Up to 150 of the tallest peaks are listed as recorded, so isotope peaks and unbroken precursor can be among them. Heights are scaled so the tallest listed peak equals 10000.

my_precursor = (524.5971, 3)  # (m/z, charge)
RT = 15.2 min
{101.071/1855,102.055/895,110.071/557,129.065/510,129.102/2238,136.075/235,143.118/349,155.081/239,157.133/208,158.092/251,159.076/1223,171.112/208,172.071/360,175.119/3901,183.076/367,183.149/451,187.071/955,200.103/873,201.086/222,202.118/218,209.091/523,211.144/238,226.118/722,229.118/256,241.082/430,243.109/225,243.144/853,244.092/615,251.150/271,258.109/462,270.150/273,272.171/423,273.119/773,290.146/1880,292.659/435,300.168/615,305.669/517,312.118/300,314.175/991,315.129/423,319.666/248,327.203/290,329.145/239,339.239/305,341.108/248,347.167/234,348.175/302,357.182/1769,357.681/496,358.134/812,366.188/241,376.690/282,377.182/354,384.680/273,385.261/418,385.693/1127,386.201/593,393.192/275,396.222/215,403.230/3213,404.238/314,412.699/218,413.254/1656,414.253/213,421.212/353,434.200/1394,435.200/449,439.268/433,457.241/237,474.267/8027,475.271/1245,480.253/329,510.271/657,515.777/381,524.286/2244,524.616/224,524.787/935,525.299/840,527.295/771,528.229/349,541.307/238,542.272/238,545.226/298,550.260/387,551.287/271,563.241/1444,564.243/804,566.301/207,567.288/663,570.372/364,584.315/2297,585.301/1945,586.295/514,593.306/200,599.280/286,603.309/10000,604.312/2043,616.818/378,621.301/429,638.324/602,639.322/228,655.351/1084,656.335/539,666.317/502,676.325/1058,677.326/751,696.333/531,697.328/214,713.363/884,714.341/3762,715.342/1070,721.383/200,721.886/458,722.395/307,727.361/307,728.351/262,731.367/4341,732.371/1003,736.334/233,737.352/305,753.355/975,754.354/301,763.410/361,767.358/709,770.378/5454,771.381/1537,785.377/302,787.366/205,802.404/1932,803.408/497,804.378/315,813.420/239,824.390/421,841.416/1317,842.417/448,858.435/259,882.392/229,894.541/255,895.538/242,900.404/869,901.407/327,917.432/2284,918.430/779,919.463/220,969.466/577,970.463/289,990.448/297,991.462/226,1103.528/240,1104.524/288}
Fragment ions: 101.071 (immonium Q), 102.055 (immonium E), 129.065 (internal GA), 143.118 (internal GI-CO), 158.092 (y1-NH3), 159.076 (internal AD-CO), 171.112 (internal GI), 172.071 (internal NG), 175.119 (y1), 183.076 (internal EA-H2O), 187.071 (internal AD), 200.103 (internal AQ), 201.086 (internal EA), 202.118 (y3 2+), 226.118 (b2-NH3), 229.118 (internal LD), 243.109 (internal NGA), 243.144 (b2), 244.092 (internal GAD), 258.109 (internal QE), 272.171 (a3), 273.119 (y2-NH3), 290.146 (y2), 292.659 (b6 2+), 300.168 (b3), 315.129 (internal DAQ), 319.666 (b7-NH3 2+), 329.145 (internal AQE), 357.182 (y6-H2O 2+), 357.681 (y6-H2O 2+ M+1), 358.134 (internal NGAD), 366.188 (y6 2+), 376.690 (b8-H2O 2+), 377.182 (b8-NH3 2+), 385.693 (b8 2+), 386.201 (y3-NH3), 393.192 (y7-NH3 2+), 396.222 (b4-NH3), 403.230 (y3), 412.699 (b9-NH3 2+), 413.254 (b4), 414.253 (b4 M+1), 421.212 (b9 2+), 457.241 (y4-NH3), 474.267 (y4), 475.271 (y4 M+1), 510.271 (b5-NH3), 527.295 (b5), 566.301 (b6-H2O), 567.288 (b6-NH3), 584.315 (b6), 585.301 (y5-H2O), 603.309 (y5), 604.312 (y5 M+1), 638.324 (b7-NH3), 639.322 (b7-NH3 M+1), 655.351 (b7), 713.363 (y6-H2O), 714.341 (y6-NH3), 715.342 (y6-NH3 M+1), 731.367 (y6), 732.371 (y6 M+1), 753.355 (b8-NH3), 754.354 (b8-NH3 M+1), 770.378 (b8), 771.381 (b8 M+1), 785.377 (y7-NH3), 802.404 (y7), 803.408 (y7 M+1), 813.420 (a9), 824.390 (b9-NH3), 841.416 (b9), 842.417 (b9 M+1), 900.404 (y8-NH3), 901.407 (y8-NH3 M+1), 917.432 (y8), 918.430 (y8 M+1), 969.466 (b10), 970.463 (b10 M+1)
Assignment: NKGINGADAQEALDR
Confidence: 98%
Modifications: none
Formula: C63H106N22O25
Calculated monoisotopic mass: 1570.7699 Da

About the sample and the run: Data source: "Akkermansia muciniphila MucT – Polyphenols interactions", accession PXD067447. The sample material stems from Akkermansia muciniphila ATCC BAA-835. Sample conditions: strain: MucT (ATCC BAA-835); material: cells; medium: basal medium; treatment: vehicle control; time: 21 h. Digestion: trypsin. Instrument: Orbitrap Exploris 480; fragmentation: HCD.